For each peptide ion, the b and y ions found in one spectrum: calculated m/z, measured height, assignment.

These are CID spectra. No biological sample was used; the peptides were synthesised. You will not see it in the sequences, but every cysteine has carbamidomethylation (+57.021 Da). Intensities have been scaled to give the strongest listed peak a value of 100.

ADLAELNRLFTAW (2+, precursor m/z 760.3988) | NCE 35
1143.616/100 <b10>
658.354/59 <b12^2>
996.547/57 <b9>
1244.663/39 <b11>
1315.700/34 <b12>
883.463/24 <b8>
377.182/23 <y3>
524.250/23 <y4>
613.319/23 <b6>
622.835/22 <b11^2>
276.134/13 <y2>
907.478/13 <y7>
637.334/12 <y5>
1020.562/9 <y8>
572.311/6 <b10^2>
793.436/6 <y6>
1149.605/6 <y9>
500.235/5 <b5>
727.362/3 <b7>
371.193/2 <b4>
498.777/2 <b9^2>
1220.642/2 <y10>
300.155/1 <b3>
610.825/1 <y10^2>
667.367/1 <y11^2>

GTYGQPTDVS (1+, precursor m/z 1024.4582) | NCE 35
919.416/100 <b9>
518.246/57 <y5>
820.347/14 <b8>
866.389/10 <y8>
705.320/9 <b7>
507.220/6 <b5>
703.326/5 <y7>
604.273/2 <b6>
646.304/2 <y6>

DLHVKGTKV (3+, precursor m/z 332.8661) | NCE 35
384.740/100 <y7^2>
440.256/36 <b8^2>
316.211/21 <y6^2>
404.250/15 <y4>
441.282/15 <y8^2>
366.177/11 <b3>
325.685/9 <b6^2>
376.208/9 <b7^2>
229.118/8 <b2>
266.676/8 <y5^2>
202.629/5 <y4^2>
297.174/5 <b5^2>
465.246/5 <b4>
118.086/3 <y1>
532.345/3 <y5>

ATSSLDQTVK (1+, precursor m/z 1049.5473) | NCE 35
475.287/100 <y4>
877.463/67 <y8>
590.314/59 <y5>
804.373/53 <b8>
703.398/43 <y6>
790.430/40 <y7>
903.442/38 <b9>
575.267/31 <b6>
978.510/14 <y9>
347.229/13 <y3>
460.240/9 <b5>

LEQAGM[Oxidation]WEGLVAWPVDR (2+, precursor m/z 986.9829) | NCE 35
1487.699/100 <b13>
486.267/92 <y4>
672.346/57 <y5>
743.383/48 <y6>
1301.620/35 <b12>
1230.582/34 <b11>
842.452/27 <y7>
1012.557/21 <y9>
1131.514/13 <b10>
865.920/11 <y15^2>
955.536/11 <y8>
1327.679/11 <y11>
961.408/10 <b8>
1141.600/10 <y10>
1531.736/10 <y13>
1602.773/5 <y14>
832.366/4 <b7>
646.286/3 <b6>
1683.820/3 <b15>
1798.847/3 <b16>
1018.430/2 <b9>
1474.715/2 <y12>
371.193/1 <b3>
442.230/1 <b4>
801.890/1 <y14^2>
930.441/1 <y16^2>

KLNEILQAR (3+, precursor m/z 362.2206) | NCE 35
487.299/100 <y4>
374.215/95 <y3>
598.356/61 <b5>
485.272/55 <b4>
299.682/50 <b5^2>
244.153/28 <y4^2>
356.229/20 <b3>
246.156/15 <y2>
420.253/13 <b7^2>
187.611/5 <y3^2>
300.695/5 <y5^2>
711.440/5 <b6>
175.119/4 <y1>
178.618/3 <b3^2>
242.186/3 <b2>
455.771/3 <b8^2>
600.383/3 <y5>
243.140/2 <b4^2>
422.238/2 <y7^2>

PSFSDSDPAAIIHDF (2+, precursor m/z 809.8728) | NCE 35
736.278/100 <b7>
883.467/100 <y8>
727.333/66 <b14^2>
1201.573/30 <b12>
644.340/29 <y5>
1085.526/29 <y10>
1088.490/29 <b11>
669.820/28 <b13^2>
531.256/26 <y4>
975.405/23 <b10>
418.172/21 <y3>
534.219/21 <b5>
1287.585/16 <y12>
715.377/14 <y6>
998.494/14 <y9>
1200.553/12 <y11>
904.368/11 <b9>
621.251/10 <b6>
1434.654/10 <y13>
419.193/9 <b4>
717.830/9 <y13^2>
786.414/8 <y7>
761.346/5 <y14^2>
332.160/3 <b3>
833.331/3 <b8>
1521.686/3 <y14>
281.113/1 <y2>
1338.632/1 <b13>

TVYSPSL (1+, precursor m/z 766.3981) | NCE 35
316.187/100 <y3>
566.282/41 <y5>
403.219/31 <y4>
451.219/24 <b4>
548.271/16 <b5>
635.304/12 <b6>
364.187/3 <b3>
219.134/2 <y2>

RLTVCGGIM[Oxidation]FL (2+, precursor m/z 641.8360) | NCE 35
576.289/100 <b10^2>
1004.502/68 <b9>
857.466/44 <b8>
502.754/37 <b9^2>
279.170/34 <y2>
426.206/32 <y3>
470.309/31 <b4>
630.339/24 <b5>
813.363/23 <y7>
539.290/9 <y4>
653.333/9 <y6>
596.311/7 <y5>
371.240/6 <b3>
744.382/6 <b7>
912.432/6 <y8>
687.361/5 <b6>
1151.570/5 <b10>
270.192/3 <b2>
1013.479/3 <y9>
344.184/1 <b6^2>
429.237/1 <b8^2>

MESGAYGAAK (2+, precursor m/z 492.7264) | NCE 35
724.362/100 <y8>
261.090/37 <b2>
853.405/13 <y9>
637.330/11 <y7>
509.272/7 <y5>
348.122/6 <b3>
346.208/3 <y4>
476.181/3 <b5>
580.309/3 <y6>
362.685/1 <y8^2>
639.244/1 <b6>